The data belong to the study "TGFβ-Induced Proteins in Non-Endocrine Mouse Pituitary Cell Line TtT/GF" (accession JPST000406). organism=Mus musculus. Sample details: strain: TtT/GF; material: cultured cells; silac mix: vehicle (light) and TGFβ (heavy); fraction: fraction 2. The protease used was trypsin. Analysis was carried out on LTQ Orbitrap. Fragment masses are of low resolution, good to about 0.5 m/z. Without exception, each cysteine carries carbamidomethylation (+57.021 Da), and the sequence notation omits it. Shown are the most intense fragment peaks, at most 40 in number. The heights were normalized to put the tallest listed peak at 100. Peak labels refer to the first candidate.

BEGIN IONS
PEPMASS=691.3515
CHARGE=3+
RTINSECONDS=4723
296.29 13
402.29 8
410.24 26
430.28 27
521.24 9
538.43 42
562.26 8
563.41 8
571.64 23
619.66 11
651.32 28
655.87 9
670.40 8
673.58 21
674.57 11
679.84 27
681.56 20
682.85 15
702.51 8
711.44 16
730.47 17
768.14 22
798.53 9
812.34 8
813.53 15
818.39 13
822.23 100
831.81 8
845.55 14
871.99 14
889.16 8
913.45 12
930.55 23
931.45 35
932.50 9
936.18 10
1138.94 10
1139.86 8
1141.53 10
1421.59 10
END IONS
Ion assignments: 296.29 (y2 +DR(+6.02)), 410.24 (y3 +N), 538.43 (y4 +Q), 651.32 (y5 +I), 798.53 (y6 +F), 913.45 (y7 +D), 1141.53 (y9 +LD), 822.23 (y13^2), 430.28 (b4), 818.39 (b7 +PQY), 931.45 (b8 +I), 1421.59 (b12), 711.44 (b12^2), 768.14 (b13^2 +I), 831.81 (b14^2 +Q), 889.16 (b15^2 +N), 521.24 (y4-NH3), 562.26 (y9-H2O^2), 702.51 (b12-H2O^2), 402.29 (a4), 571.64 (y9^2 or b10-H2O^2), 932.50 (b8 M+1)
Likeliest peptide: TTQVPQYILDDFIQNDR(+6.02) (confidence 99%)
Molecular formula: C85[13C]6H140N24O31
Monoisotopic mass: 2071.0318 Da
Precursor mass error: +0.4 ppm
Measured neutral mass: 2071.033 Da